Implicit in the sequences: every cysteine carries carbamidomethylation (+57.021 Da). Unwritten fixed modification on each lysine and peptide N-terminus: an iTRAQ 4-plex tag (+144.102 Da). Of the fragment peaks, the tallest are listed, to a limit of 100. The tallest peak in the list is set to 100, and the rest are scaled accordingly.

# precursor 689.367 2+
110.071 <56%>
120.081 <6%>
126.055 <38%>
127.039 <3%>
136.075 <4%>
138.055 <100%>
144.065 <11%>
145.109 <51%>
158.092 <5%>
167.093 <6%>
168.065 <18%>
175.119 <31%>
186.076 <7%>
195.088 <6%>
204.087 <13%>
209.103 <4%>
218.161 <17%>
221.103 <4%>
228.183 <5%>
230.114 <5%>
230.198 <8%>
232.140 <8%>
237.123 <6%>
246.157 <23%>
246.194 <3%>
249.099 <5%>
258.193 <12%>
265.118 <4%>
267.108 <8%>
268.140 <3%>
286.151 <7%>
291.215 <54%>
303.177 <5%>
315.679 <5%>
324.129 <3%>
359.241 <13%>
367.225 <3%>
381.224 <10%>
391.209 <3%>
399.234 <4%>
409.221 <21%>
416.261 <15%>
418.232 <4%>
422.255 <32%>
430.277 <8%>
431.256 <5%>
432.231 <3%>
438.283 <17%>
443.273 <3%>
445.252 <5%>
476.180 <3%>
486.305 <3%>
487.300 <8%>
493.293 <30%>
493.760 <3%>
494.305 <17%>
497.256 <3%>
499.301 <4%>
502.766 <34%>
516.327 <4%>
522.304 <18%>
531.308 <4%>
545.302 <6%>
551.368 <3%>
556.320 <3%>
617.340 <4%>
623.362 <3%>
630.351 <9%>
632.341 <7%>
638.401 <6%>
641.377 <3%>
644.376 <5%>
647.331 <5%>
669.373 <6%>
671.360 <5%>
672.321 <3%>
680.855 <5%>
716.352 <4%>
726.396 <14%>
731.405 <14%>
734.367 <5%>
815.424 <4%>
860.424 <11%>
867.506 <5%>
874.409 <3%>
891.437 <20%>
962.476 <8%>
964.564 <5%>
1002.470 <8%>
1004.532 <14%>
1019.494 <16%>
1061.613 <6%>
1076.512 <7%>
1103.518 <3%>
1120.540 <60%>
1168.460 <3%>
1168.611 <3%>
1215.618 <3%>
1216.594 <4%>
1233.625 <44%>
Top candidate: ITQCSVEIQR (confidence 99%)
Modified residues: only the fixed ones | Formula: C54[13C]3H100N17[15N]O19S | Matched intensity: 28% | Cleavages seen: 9 of 9 | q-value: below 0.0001 | Source protein: Syntaxin-7 (Stx7, O70439) | Location: 25-34 | Species: Mus musculus | Order not fixed by the main ion series: none
Assignments: 145.109 is tag ion; 158.092 is y(1)-NH3; 175.119 is y(1); 230.198 is a(1); 258.193 is b(1); 286.151 is y(2)-NH3; 303.177 is y(2); 359.241 is b(2); 399.234 is y(3)-NH3; 416.261 is y(3); 476.180 is int. CSVE; 487.300 is b(3); 545.302 is y(4); 644.376 is y(5); 647.331 is b(4); 680.855 is parent-NH3(2+); 716.352 is b(5)-H2O; 731.405 is y(6); 734.367 is b(5); 815.424 is b(6)-H2O; 874.409 is y(7)-NH3; 891.437 is y(7); 962.476 is b(7); 1002.470 is y(8)-NH3; 1019.494 is y(8); 1103.518 is y(9)-NH3; 1120.540 is y(9)

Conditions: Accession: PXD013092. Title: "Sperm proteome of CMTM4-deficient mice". The sample was prepared from Mus musculus. Recorded for this sample: material: sperm; itraq mix: Cmtm4 knockout and wild type. Proteins were digested with trypsin. Analysis was carried out on Q Exactive.